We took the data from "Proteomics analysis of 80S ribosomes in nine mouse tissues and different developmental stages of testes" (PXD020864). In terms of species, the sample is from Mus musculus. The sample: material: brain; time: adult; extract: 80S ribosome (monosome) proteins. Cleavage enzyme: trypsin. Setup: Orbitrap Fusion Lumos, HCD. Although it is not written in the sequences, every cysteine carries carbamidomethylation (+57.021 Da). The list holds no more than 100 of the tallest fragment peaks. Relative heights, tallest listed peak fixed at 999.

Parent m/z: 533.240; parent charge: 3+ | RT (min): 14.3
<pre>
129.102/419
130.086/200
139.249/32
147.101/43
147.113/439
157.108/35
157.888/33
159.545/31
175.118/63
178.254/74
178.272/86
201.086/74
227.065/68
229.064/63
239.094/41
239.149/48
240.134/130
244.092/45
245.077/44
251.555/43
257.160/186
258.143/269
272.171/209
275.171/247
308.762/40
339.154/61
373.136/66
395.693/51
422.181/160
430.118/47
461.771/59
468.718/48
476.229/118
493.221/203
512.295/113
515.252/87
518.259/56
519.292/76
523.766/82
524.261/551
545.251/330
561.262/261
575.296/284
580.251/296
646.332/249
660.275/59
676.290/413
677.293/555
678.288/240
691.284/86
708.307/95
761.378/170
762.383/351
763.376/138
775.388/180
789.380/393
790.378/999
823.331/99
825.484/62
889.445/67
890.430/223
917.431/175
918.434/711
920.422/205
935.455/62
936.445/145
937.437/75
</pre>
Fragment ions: 175.118 = y1, 422.181 = y3, 493.221 = y4, 580.251 = y5, 708.307 = y6, 823.331 = y7, 476.229 = b4, 575.296 = b5, 646.332 = b6, 157.108 = y1-H2O, 691.284 = y6-NH3
Top candidate: RSMTVAEDQSASCR
ID confidence: firm
Modifications: only the fixed ones
Chemical formula: C60H104N22O25S2
Calculated monoisotopic mass: 1596.6984 Da
Explained intensity: 14%
Measured neutral mass: 1596.698 Da
Another precursor seems to contribute: RMQEMLQK/2 at m/z 532.27, with 147.113 = y1, 275.171 = y2, 519.292 = y4, 545.251 = b4, 676.290 = b5, 917.431 = b7